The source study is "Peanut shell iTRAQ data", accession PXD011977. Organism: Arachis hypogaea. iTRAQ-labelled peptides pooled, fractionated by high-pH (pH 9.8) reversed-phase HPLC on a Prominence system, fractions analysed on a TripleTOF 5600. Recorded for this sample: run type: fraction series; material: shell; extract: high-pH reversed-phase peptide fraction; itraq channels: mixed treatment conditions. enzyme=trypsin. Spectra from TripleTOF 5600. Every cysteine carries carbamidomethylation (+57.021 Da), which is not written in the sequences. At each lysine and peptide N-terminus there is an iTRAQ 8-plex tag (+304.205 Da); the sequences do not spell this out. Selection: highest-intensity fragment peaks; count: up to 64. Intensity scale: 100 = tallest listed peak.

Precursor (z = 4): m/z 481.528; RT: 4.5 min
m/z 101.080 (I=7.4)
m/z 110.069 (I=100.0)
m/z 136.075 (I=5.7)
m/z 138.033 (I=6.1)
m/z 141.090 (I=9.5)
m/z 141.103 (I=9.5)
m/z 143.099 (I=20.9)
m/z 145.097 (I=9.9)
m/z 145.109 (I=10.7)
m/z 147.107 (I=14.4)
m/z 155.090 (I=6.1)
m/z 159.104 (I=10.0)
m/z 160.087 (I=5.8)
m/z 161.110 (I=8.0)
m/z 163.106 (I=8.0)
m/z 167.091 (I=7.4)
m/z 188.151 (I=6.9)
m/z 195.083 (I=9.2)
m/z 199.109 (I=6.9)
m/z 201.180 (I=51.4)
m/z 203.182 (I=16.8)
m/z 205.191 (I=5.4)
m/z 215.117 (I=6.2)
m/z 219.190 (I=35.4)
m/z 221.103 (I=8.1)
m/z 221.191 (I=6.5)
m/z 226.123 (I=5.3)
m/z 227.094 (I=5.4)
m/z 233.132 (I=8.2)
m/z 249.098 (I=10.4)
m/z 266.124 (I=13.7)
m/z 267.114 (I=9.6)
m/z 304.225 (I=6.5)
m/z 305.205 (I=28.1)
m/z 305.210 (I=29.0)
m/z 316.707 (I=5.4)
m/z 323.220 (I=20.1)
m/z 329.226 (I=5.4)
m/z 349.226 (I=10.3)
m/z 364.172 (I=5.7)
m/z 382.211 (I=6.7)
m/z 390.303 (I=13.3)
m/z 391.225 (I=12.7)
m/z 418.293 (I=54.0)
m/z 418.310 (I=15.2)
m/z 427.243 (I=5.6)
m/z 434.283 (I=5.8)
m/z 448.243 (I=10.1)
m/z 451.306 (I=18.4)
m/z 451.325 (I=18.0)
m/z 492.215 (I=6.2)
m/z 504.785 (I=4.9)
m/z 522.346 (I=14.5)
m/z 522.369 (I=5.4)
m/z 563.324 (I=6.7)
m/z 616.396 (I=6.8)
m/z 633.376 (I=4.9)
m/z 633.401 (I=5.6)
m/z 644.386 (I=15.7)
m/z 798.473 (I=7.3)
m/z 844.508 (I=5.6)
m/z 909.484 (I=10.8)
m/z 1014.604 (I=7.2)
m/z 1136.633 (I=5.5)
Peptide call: IPEHQVAGHQAK, 99%
Mods: only the fixed ones
Elemental formula: C71[13C]14H139N25[15N]2O23
Matched intensity: 40%
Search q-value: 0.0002
Residues the ladder does not order: P2-E3, H9-Q10
Peak annotations: 451.325 y1; 522.346 y2; 844.508 y5; 1014.604 y7; 427.243 y9(3+); 418.293 b1; 644.386 b3; 391.225 b4(2+); 504.785 b6(2+); 1136.633 b8; 434.283 y1-NH3; 633.376 y3-NH3; 563.324 y8-NH3(2+); 390.303 a1; 616.396 a3; 266.124 int(AGH); 492.215 int(PEHQ); 110.069 imm H; 305.210 whole tag